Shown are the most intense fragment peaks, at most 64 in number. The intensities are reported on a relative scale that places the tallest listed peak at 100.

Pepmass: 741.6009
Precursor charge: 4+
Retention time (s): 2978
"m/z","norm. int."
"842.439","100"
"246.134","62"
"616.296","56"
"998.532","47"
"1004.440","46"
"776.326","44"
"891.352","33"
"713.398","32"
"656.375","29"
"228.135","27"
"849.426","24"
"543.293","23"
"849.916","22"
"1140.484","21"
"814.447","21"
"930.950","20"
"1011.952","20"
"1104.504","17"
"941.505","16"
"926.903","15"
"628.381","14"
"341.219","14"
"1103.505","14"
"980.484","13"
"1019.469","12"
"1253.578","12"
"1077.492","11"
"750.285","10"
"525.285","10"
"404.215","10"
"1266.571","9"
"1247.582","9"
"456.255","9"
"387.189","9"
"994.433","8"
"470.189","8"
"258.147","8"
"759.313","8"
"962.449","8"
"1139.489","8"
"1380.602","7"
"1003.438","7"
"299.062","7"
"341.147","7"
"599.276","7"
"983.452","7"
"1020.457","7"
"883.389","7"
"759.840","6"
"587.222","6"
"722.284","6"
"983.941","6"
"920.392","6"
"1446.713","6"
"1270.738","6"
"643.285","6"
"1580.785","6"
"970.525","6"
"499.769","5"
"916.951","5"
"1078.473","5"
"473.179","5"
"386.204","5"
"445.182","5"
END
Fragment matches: 404.215: y3; 616.296: y5; 776.326: y6; 891.352: y7; 1004.440: y8; 1103.505: y9; 1266.571: y10; 1380.602: y11; 926.903: y15++; 983.452: y16++; 1011.952: y17++; 456.255: b4; 543.293: b5; 656.375: b6; 713.398: b7; 842.439: b8; 941.505: b9; 998.532: b10; 499.769: b10++; 1446.713: b14; 849.426: b16++; 930.950: b17++; 980.484: b18++; 258.147: y2-H2O; 386.204: y3-H2O; 387.189: y3-NH3; 599.276: y5-NH3; 1003.438: y17-NH3++; 525.285: b5-H2O; 628.381: a6; 814.447: a8; 228.135: internal GIG; 341.147: internal PDQ; 470.189: internal PDQE; 473.179: internal GYDH; 1104.504: y9 isotope
Top candidate: RIGESIGEVGIGYDHNYVLDC[Carbamidomethyl]PDQEK (0.99)
Modifications: carbamidomethylation on C21
Molecular formula: C127H195N35O45S
Calculated mass: 2962.3767 Da
Mass error: -0.7 ppm
Share of listed intensity explained: 71%
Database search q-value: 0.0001
Neutral mass: 2962.374 Da

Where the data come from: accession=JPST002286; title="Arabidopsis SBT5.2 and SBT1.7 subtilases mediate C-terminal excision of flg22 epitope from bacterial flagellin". Proteins were cut into peptides with trypsin. Fragmentation: HCD; instrument: Q Exactive.